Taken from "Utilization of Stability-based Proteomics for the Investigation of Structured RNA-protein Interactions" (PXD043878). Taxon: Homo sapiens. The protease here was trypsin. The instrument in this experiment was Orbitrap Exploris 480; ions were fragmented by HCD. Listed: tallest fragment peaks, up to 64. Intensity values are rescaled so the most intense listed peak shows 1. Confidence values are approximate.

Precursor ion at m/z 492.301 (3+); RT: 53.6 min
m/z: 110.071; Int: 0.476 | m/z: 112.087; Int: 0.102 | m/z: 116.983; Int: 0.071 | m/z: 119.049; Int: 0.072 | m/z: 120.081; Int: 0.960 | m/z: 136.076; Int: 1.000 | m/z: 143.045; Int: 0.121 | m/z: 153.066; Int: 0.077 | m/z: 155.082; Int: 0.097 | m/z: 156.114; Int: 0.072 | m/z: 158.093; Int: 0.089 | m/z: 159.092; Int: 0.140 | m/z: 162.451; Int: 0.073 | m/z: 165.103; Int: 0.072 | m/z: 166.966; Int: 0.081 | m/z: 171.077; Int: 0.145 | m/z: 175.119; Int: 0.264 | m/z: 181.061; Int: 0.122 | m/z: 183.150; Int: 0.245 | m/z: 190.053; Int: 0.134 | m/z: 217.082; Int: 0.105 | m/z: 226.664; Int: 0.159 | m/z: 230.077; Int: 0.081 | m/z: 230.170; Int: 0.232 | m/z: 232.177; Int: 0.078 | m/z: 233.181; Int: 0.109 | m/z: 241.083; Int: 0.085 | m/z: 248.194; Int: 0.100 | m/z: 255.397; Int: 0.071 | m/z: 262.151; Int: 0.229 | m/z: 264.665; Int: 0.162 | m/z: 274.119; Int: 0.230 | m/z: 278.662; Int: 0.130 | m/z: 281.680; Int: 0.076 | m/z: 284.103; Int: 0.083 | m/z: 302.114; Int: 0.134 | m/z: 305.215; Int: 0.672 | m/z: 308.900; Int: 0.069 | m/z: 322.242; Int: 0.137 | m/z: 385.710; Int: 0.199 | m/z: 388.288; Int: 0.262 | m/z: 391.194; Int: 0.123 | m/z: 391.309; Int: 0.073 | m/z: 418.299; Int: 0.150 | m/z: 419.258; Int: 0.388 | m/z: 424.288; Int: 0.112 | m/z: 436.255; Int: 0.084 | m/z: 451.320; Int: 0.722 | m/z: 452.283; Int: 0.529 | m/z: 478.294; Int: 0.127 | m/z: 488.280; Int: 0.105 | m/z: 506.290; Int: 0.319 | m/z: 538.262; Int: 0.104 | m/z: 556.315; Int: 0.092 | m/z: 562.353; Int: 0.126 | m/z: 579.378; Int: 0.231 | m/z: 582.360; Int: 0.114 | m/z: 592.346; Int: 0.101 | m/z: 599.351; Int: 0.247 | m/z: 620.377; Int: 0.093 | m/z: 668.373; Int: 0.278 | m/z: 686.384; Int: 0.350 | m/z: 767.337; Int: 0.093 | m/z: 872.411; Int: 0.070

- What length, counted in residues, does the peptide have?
  It contains 7 residues.

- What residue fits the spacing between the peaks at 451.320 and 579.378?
  Difference 128.058, in line with glutamine (Q) (residue mass 128.059).

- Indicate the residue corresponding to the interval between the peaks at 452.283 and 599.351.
  The peaks are 147.068 apart, matching phenylalanine (F) with residue mass 147.068.

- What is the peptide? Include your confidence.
  #1 [TMTpro]-FFSPLQK[TMTpro] - 90%

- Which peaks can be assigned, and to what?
  451.320 = y1, 579.378 = y2, 452.283 = b1, 599.351 = b2, 686.384 = b3, 562.353 = y2-NH3, 281.680 = y2-NH3²⁺, 668.373 = b3-H2O, 424.288 = a1, 120.081 = Imm-F, 305.215 = intact tag

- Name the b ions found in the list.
  b1, b2 and b3.

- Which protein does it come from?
  2,4-dienoyl-CoA reductase [(3E)-enoyl-CoA-producing], mitochondrial (DECR1, Q16698), residues 43 to 49.

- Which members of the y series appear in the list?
  y1 and y2.